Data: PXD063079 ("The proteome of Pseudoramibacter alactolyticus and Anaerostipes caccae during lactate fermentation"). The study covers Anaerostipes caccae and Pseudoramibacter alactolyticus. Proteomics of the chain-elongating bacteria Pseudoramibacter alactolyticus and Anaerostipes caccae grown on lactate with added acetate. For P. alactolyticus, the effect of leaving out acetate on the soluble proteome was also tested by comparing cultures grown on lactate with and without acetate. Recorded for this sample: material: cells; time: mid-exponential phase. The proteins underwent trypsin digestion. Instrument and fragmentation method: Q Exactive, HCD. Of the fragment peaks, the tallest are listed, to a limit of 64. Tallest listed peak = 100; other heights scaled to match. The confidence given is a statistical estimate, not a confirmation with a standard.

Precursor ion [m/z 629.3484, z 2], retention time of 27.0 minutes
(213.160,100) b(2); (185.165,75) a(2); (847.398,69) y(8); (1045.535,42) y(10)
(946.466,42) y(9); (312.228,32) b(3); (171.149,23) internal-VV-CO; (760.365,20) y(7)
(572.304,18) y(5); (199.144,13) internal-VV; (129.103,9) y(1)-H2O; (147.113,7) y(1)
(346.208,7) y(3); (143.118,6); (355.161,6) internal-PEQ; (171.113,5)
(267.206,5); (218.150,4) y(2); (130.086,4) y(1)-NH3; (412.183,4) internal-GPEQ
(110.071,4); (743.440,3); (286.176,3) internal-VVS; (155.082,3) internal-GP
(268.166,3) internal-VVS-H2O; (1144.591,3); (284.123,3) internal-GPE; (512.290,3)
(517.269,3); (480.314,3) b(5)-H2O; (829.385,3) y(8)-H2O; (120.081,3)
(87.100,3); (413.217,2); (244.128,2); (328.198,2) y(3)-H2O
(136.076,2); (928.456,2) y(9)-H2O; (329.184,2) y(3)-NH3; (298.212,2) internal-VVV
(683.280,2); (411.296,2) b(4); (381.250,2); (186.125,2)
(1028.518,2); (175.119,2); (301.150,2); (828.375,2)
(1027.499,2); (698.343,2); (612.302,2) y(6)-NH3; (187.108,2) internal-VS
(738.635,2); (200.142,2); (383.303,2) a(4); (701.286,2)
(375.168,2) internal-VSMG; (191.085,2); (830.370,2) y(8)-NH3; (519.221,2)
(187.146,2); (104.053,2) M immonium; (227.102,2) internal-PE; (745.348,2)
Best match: IVVVSMGPEQAK
Probability correct: 99%
Could also be: nothing close
Modifications: none; Calculated mass: 1256.6799 Da; Error: +1.9 ppm; Cleavages seen: 8 of 11; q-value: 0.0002; Species: Pseudoramibacter alactolyticus